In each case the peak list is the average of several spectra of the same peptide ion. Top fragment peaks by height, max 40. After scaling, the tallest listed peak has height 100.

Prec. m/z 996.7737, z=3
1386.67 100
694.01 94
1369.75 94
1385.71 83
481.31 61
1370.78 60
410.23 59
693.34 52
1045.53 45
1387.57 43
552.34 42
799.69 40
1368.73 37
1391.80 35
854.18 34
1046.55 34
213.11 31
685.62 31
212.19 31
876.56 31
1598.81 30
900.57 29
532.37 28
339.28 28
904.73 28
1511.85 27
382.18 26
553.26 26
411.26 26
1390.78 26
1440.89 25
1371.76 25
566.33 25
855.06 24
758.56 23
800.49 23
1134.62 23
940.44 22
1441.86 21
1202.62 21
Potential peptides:
1) NPAVMIHENGAAGQPDPSGVN[Deamidated]SYDDEFR [65%]
2) NPAVMIHENGAAGQ[Deamidated]PDPSGVNSYDDEFR [15%]
3) NPAVMIHEN[Deamidated]GAAGQPDPSGVNSYDDEFR [5%]
Matched peaks for the first candidate:
1386.67 100 y12
694.01 94 y12^2
1369.75 94 n/a
1385.71 83 n/a
481.31 61 n/a
1370.78 60 n/a
410.23 59 n/a
693.34 52 n/a
1045.53 45 b10-18
1387.57 43 y12 M+1
552.34 42 n/a
799.69 40 y14^2
1368.73 37 n/a
1391.80 35 n/a
854.18 34 n/a
1046.55 34 n/a
213.11 31 n/a
685.62 31 n/a
212.19 31 b2
876.56 31 n/a
1598.81 30 y14
900.57 29 n/a
532.37 28 b10^2
339.28 28 n/a
904.73 28 n/a
1511.85 27 n/a
382.18 26 b4 or b7^2
553.26 26 n/a
411.26 26 n/a
1390.78 26 b14
1440.89 25 n/a
1371.76 25 n/a
566.33 25 y4
855.06 24 n/a
758.56 23 n/a
800.49 23 n/a
1134.62 23 b11
940.44 22 n/a
1441.86 21 n/a
1202.62 21 y10

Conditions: Species of origin: Zea mays. Fragmented by HCD. Low-resolution MS/MS; allow 0.5 m/z on fragment masses.